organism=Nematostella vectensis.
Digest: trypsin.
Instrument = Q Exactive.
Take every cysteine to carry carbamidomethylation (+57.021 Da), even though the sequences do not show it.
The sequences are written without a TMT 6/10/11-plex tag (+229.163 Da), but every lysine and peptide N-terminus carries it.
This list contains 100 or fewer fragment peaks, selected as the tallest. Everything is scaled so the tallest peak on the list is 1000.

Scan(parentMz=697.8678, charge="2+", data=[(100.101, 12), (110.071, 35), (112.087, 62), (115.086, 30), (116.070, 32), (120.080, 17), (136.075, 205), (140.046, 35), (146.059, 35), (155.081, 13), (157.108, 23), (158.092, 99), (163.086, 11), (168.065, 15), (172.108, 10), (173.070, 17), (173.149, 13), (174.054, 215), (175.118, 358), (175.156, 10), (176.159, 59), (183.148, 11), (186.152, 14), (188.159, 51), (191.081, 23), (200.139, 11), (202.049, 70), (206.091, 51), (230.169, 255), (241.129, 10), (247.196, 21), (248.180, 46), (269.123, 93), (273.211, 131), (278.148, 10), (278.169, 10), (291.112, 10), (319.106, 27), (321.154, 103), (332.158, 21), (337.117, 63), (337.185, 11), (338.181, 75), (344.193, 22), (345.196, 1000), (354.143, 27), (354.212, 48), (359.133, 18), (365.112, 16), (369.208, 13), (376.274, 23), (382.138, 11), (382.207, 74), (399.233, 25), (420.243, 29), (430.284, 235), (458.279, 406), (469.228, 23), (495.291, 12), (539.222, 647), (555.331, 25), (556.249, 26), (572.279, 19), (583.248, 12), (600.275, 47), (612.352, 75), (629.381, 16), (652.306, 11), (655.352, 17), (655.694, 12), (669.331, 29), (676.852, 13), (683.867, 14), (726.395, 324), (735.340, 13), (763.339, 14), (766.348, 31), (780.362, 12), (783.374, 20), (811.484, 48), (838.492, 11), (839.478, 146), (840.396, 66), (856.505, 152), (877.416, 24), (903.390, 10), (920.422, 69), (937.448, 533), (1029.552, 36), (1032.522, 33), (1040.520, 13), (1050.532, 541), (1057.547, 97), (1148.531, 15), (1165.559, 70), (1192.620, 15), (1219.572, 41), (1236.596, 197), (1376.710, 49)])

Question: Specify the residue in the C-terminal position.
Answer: R = arginine.

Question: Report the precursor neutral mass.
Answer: Computed: 1393.721 Da. Method: (m/z − 1.00728) × 2.

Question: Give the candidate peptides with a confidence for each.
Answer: DLPGNLW(+31.99)YR
Match confidence: good
Not ruled out: n/a

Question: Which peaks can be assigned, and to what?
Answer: 175.118 y1; 338.181 y2; 556.249 y3; 669.331 y4; 783.374 y5; 840.396 y6; 937.448 y7; 469.228 y7(2+); 1050.532 y8; 345.196 b1; 458.279 b2; 555.331 b3; 612.352 b4; 726.395 b5; 839.478 b6; 1057.547 b7; 157.108 y1-18; 158.092 y1-17; 321.154 y2-17; 539.222 y3-17; 652.306 y4-17; 766.348 y5-17; 920.422 y7-17; 1040.520 b7-17; 430.284 a2; 811.484 a6; 1029.552 a7; 155.081 int. PG; 269.123 int. PGN; 332.158 int. LW(+31.99); 354.143 int. W(+31.99)Y-28; 382.138 int. W(+31.99)Y; 382.207 int. LPGN; 600.275 int. PGNLW(+31.99); 763.339 int. PGNLW(+31.99)Y; 112.087 R-17 immonium; 136.075 Y immonium; 230.169 tag ion

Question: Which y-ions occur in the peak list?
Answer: y1, y2, y3, y4, y5, y6, y7 and y8.